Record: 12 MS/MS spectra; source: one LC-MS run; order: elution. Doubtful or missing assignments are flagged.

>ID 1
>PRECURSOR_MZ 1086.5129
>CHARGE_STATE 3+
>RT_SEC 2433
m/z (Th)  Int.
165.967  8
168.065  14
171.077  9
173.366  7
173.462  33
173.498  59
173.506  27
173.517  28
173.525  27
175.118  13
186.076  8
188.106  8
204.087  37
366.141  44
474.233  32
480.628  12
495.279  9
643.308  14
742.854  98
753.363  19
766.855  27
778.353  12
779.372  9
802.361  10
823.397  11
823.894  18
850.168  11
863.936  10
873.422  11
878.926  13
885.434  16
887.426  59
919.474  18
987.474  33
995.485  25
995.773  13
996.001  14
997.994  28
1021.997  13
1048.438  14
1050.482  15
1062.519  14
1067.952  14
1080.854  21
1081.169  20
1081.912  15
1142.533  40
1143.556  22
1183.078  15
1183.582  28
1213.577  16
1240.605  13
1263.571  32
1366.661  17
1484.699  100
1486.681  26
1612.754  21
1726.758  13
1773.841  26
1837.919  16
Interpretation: GPSGPP(ox)GPDGNKGEP(ox)GVLGAP(ox)GTAGP(ox)SGPSGLP(ox)GER (prob. 20%) or GP(ox)SGPPGPDGNKGEP(ox)GVLGAP(ox)GTAGP(ox)SGPSGLP(ox)GER (prob. 10%) or another sequence or form (prob. 70%)
The peaks do not settle the modification site.
Neutral mass: 3256.517 Da
Peak identities for the leading candidate:
- int P(ox)G, 171.077
- y1+, 175.118
- y4+, 474.233
- y16++, 742.854
- b17++, 766.855
- b18++, 823.397
- b18++ 13C, 823.894
- b20-NH3++, 878.926
- y9+, 885.434
- b20++, 887.426
- y22++, 997.994
- y23++, 1062.519
- precursor-NH3+++, 1080.854
- y12+, 1142.533
- b26++, 1143.556
- y13+, 1213.577
- y27++, 1240.605
- b14+, 1263.571
- y30-NH3++, 1366.661
- y16+, 1484.699
- y18+, 1612.754
- b20+, 1773.841

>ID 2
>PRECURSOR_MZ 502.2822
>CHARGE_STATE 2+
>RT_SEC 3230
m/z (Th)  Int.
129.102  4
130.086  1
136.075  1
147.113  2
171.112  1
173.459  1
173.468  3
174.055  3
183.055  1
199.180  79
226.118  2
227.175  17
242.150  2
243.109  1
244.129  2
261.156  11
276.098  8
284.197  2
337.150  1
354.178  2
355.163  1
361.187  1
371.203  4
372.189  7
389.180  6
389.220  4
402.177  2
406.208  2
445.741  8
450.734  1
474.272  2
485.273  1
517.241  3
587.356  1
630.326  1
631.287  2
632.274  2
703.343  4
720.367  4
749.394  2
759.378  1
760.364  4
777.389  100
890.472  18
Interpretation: LLGW(diox)IQNK (prob. 90%)
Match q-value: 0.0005
Neutral mass: 1002.550 Da
Peak identities:
- y1-H2O+, 129.102
- y1-NH3+, 130.086
- y1+, 147.113
- int LG, 171.112
- a2+, 199.180
- b2+, 227.175
- int IQ, 242.150
- int QN, 243.109
- y2-NH3+, 244.129
- y2+, 261.156
- int GW(diox), 276.098
- b3+, 284.197
- y3-H2O+, 371.203
- y3-NH3+, 372.189
- int LGW(diox), 389.180
- y7++, 445.741
- y4-NH3+, 485.273
- int GW(diox)IQ, 517.241
- y5-NH3+, 703.343
- y5+, 720.367
- y6-NH3+, 760.364
- y6+, 777.389
- y7+, 890.472

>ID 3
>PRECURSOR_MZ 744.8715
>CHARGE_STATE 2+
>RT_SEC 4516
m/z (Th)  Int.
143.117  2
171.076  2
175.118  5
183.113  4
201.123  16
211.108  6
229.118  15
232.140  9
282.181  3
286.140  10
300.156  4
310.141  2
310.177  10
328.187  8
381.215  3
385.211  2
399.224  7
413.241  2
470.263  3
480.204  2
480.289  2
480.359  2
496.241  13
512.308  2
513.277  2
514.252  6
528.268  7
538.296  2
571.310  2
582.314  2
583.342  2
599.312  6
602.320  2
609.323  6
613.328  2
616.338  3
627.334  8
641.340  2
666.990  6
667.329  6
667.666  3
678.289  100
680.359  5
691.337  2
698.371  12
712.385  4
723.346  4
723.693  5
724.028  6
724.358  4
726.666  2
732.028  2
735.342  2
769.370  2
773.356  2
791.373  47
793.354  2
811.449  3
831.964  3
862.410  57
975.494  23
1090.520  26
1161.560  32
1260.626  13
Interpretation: EVVADLALPM(diox)ADGR (prob. 85%) or another sequence or form (prob. 15%)
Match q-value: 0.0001
Neutral mass: 1487.728 Da
Peak identities:
- y1+, 175.118
- a2+, 201.123
- b2-H2O+, 211.108
- b2+, 229.118
- y2+, 232.140
- int ALP, 282.181
- int VAD, 286.140
- int ADL, 300.156
- b3-H2O+, 310.177
- b3+, 328.187
- b4-H2O+, 381.215
- int VVAD, 385.211
- b4+, 399.224
- int DLAL, 413.241
- b5-H2O+, 496.241
- b5+, 514.252
- b6-H2O+, 609.323
- b6+, 627.334
- y6+, 678.289
- b7+, 698.371
- y7-H2O+, 773.356
- y7+, 791.373
- b8+, 811.449
- y8+, 862.410
- y9+, 975.494
- y10+, 1090.520
- y11+, 1161.560
- y12+, 1260.626

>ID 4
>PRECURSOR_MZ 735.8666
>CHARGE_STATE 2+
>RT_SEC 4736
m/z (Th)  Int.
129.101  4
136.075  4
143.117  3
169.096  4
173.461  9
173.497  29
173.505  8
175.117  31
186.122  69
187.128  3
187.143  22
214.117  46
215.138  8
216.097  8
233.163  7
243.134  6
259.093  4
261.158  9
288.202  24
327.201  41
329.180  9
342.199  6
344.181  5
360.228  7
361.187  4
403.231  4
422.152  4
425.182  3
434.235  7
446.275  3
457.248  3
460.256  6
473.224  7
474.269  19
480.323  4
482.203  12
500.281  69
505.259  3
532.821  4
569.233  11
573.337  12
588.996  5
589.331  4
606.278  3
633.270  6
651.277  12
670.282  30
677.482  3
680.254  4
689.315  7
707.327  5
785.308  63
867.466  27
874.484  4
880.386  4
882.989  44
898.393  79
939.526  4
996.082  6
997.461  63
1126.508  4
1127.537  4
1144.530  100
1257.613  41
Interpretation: NVIFVIDTSGSM(diox)R (prob. 90%)
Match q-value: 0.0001
Neutral mass: 1469.719 Da
Peak identities:
- y1+, 175.117
- a2+, 186.122
- b2+, 214.117
- int IF-CO, 233.163
- int IF, 261.158
- b3+, 327.201
- int VIF, 360.228
- y3+, 425.182
- a4+, 446.275
- b4-NH3+, 457.248
- b4+, 474.269
- y4+, 482.203
- y5+, 569.233
- b5+, 573.337
- y6+, 670.282
- y7+, 785.308
- y8-H2O+, 880.386
- y8+, 898.393
- y9+, 997.461
- y10-H2O+, 1126.508
- y10+, 1144.530
- y11+, 1257.613

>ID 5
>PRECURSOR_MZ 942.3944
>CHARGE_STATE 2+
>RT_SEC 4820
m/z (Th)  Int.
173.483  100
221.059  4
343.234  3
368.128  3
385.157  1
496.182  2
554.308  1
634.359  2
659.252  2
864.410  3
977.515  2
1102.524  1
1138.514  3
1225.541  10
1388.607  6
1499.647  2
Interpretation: M(diox)GFQYSC(cm)IDDYQPVK (prob. 90%)
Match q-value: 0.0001
Neutral mass: 1882.774 Da
Peak identities:
- b2+, 221.059
- y3+, 343.234
- b3+, 368.128
- b4+, 496.182
- y5+, 634.359
- b5+, 659.252
- y7+, 864.410
- y9+, 1138.514
- y10+, 1225.541
- y11+, 1388.607
- y12-NH3+, 1499.647

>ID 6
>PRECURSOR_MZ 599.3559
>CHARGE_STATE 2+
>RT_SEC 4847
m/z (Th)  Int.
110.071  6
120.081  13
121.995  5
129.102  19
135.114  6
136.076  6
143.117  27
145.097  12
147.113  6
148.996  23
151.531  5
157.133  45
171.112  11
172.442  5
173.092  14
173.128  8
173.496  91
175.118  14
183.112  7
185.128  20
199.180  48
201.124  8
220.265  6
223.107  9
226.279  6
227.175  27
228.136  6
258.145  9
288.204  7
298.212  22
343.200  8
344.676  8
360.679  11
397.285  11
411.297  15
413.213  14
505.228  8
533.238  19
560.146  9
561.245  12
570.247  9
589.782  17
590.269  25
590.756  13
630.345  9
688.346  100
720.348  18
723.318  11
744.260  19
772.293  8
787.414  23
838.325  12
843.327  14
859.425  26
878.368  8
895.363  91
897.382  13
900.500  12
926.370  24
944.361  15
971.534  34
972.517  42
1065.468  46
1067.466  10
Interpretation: LLALVP(ox)M(ox)GVPR (prob. 25%) or LLALVPM(ox)GVP(ox)R (prob. 25%) or LLALVP(ox)MGVP(ox)R (prob. 5%) or another sequence or form (prob. 45%)
The peaks do not settle the modification site.
Neutral mass: 1196.697 Da
Peak identities for the leading candidate:
- y1+, 175.118
- a2+, 199.180
- b2+, 227.175
- b3+, 298.212
- y6++, 344.676
- b4+, 411.297
- y6+, 688.346
- y7+, 787.414
- y8+, 900.500
- y9+, 971.534

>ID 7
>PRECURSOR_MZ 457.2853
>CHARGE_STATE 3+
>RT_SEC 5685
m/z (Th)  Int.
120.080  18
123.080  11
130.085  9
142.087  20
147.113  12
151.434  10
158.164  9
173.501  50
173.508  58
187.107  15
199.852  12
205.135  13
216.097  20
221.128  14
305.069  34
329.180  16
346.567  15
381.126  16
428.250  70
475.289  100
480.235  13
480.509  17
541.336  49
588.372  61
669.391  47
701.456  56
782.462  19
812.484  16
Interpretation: K(cm)QLLQLLSQIK (prob. 75%) or another sequence or form (prob. 25%)
Neutral mass: 1368.834 Da
Peak identities:
- y1-NH3+, 130.085
- y1+, 147.113
- int SQ, 216.097
- int LSQ, 329.180
- b3+, 428.250
- y4+, 475.289
- b4+, 541.336
- y5+, 588.372
- b5+, 669.391
- y6+, 701.456
- y7-NH3+, 812.484

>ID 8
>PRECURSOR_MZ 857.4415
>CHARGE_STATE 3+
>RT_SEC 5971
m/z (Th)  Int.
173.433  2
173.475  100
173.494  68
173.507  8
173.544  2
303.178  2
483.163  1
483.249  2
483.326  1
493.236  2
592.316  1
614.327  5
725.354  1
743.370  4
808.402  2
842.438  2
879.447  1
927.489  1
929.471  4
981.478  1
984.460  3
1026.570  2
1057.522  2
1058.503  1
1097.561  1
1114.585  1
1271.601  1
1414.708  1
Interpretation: AVFPQN(deam)GLVVSSVDVQSVEPVDQR (prob. 85%) or another sequence or form (prob. 15%)
Neutral mass: 2569.303 Da
Peak identities:
- y2+, 303.178
- y5+, 614.327
- y6-H2O+, 725.354
- y6+, 743.370
- y7+, 842.438
- b9+, 927.489
- y8+, 929.471
- b10+, 1026.570
- y9+, 1057.522
- y11+, 1271.601
- b14+, 1414.708

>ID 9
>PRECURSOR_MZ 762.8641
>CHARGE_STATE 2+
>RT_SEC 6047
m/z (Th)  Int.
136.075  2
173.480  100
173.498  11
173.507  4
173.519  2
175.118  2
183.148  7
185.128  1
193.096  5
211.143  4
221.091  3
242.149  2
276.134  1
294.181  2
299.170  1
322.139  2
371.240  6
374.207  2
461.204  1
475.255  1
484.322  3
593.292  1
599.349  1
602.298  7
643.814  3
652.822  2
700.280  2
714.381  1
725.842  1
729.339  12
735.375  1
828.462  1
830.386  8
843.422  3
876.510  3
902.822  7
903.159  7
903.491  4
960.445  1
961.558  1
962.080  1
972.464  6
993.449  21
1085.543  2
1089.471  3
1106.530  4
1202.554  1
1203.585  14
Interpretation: GYTPIYTP(ox)FFM(ox)R (prob. 70%) or another sequence or form (prob. 30%)
Neutral mass: 1523.714 Da
Peak identities:
- imm(Y), 136.075
- y1+, 175.118
- a2+, 193.096
- b2+, 221.091
- b3+, 322.139
- int PIY, 374.207
- int YTPI, 475.255
- y9-H2O++, 593.292
- y9++, 602.298
- y10-H2O++, 643.814
- y10++, 652.822
- y11-NH3++, 725.842
- y5+, 729.339
- int PIYTP(ox)F, 735.375
- y6+, 830.386
- y7+, 993.449
- y8+, 1106.530
- b10+, 1203.585

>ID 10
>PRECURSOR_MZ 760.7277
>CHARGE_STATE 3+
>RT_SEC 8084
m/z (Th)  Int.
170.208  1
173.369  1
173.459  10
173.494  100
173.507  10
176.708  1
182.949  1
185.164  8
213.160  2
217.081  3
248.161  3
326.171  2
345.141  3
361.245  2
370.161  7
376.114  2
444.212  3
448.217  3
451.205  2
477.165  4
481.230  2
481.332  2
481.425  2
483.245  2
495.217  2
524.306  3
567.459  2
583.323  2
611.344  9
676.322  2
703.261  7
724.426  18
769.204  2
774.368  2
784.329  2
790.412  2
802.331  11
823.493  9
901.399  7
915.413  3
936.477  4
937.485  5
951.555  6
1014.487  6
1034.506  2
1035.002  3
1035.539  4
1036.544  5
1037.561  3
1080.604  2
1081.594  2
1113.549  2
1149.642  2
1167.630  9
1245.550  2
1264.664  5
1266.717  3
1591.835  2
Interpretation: LVPDM(ox)TP(ox)EVVSEQVISYLTK (prob. 30%) or LVP(ox)DM(ox)TPEVVSEQVISYLTK (prob. 30%) or LVP(ox)DMTP(ox)EVVSEQVISYLTK (prob. 10%) or another sequence or form (prob. 30%)
The peaks do not settle the modification site.
Neutral mass: 2279.161 Da
Peak identities for the leading candidate:
- a2+, 185.164
- b2+, 213.160
- y2+, 248.161
- int SEQ, 345.141
- y3+, 361.245
- int VSEQ, 444.212
- int DM(ox)TP(ox), 477.165
- y4+, 524.306
- y5+, 611.344
- int PDM(ox)TP(ox)E, 703.261
- y6+, 724.426
- y7+, 823.493
- b8+, 915.413
- y8+, 951.555
- b9+, 1014.487
- y18++, 1034.506
- y18++ 13C, 1035.002
- y9+, 1080.604
- b10+, 1113.549
- y10+, 1167.630
- y11+, 1266.717

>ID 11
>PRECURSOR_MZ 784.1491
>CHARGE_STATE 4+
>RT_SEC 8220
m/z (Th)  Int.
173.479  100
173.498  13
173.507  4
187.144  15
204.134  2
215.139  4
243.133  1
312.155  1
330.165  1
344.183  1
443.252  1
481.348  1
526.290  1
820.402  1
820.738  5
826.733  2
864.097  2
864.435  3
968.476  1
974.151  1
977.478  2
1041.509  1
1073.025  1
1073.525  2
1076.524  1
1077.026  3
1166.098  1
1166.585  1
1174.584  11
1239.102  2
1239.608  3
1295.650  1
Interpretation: TIESILEPVAQQISHLVIM(ox)H(ox)EEGEVDGK (prob. 15%) or TIESILEPVAQQISH(ox)LVIM(ox)HEEGEVDGK (prob. 15%) or TIESILEP(ox)VAQQISHLVIM(ox)HEEGEVDGK (prob. 5%) or another sequence or form (prob. 65%)
The peaks do not settle the modification site.
Neutral mass: 3132.567 Da
Peak identities for the leading candidate:
- a2+, 187.144
- y2+, 204.134
- b2+, 215.139
- int IES-H2O, 312.155
- int IES, 330.165
- b3+, 344.183
- int IESI, 443.252
- b5-H2O+, 526.290
- y23+++, 864.097
- y23+++ 13C, 864.435
- b26+++, 977.478
- y19++, 1076.524
- y19++ 13C, 1077.026
- y21++, 1174.584
- y22++, 1239.102
- y22++ 13C, 1239.608
- y23++, 1295.650

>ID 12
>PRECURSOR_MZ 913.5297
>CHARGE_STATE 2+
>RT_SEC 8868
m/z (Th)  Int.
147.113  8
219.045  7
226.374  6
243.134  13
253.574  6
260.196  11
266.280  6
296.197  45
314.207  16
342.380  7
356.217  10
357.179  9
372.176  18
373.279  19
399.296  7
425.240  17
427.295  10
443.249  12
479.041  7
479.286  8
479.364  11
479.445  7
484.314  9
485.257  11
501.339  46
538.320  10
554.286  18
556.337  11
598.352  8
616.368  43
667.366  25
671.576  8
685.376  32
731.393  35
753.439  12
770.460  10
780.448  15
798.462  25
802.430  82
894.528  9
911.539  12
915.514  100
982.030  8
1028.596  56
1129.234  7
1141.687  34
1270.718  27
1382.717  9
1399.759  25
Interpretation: LSLLEELILADN(deam)QLLK (prob. 95%)
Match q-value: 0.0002
Neutral mass: 1825.045 Da
Peak identities:
- y1+, 147.113
- int LE, 243.134
- y2+, 260.196
- b3-H2O+, 296.197
- b3+, 314.207
- int LLE, 356.217
- int N(deam)QL, 357.179
- int LEE, 372.176
- y3+, 373.279
- a4+, 399.296
- b4+, 427.295
- int SLLE, 443.249
- y4-NH3+, 484.314
- int LLEE, 485.257
- y4+, 501.339
- b5-H2O+, 538.320
- b5+, 556.337
- y5+, 616.368
- b6-H2O+, 667.366
- b6+, 685.376
- y6+, 731.393
- a7+, 770.460
- b7-H2O+, 780.448
- b7+, 798.462
- y7+, 802.430
- b8+, 911.539
- y8+, 915.514
- y9+, 1028.596
- y10+, 1141.687
- y11+, 1270.718
- y12+, 1399.759

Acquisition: The sample was obtained from Sus scrofa. Sample details: material: small intestinal submucosa; treatment: decellularized (commercial). Protease: trypsin. The mass spectrometer was Orbitrap Fusion.